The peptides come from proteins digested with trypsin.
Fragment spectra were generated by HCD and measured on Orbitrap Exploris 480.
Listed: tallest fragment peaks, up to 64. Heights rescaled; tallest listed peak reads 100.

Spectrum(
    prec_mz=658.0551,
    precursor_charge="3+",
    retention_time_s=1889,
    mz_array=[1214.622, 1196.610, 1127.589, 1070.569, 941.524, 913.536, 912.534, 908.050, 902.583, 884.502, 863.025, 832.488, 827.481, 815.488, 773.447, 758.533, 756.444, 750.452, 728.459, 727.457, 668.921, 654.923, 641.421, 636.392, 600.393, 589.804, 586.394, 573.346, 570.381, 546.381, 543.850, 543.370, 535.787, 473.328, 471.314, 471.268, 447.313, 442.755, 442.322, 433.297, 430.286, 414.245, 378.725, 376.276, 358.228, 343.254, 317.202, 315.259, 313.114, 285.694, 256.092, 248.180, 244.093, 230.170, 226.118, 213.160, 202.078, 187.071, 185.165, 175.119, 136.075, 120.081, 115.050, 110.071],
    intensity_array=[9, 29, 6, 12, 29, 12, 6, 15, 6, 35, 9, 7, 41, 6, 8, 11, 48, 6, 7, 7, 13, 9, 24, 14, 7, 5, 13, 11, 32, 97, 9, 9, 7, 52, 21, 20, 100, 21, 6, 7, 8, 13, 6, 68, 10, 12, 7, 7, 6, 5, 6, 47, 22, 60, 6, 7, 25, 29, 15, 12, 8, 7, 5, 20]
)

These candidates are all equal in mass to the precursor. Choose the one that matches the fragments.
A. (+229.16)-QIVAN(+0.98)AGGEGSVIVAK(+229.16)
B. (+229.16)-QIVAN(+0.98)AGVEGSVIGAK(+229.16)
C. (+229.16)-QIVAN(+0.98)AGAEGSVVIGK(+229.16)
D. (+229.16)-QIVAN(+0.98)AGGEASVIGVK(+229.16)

Answer: A

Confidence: high
Annotation:
115.050	int(GG)
185.165	int(IV-CO)
187.071	int(AN(+0.98))
213.160	int(IV)
230.170	intact tag
244.093	int(N(+0.98)AG)
358.228	b1
376.276	y1
430.286	y2-NH3
447.313	y2
471.314	b2
546.381	y3
570.381	b3
641.421	b4
756.444	b5
758.533	y5
827.481	b6
884.502	b7
902.583	y7
913.536	a8
941.524	b8
1070.569	b9
1127.589	b10
1196.610	b11-H2O
1214.622	b11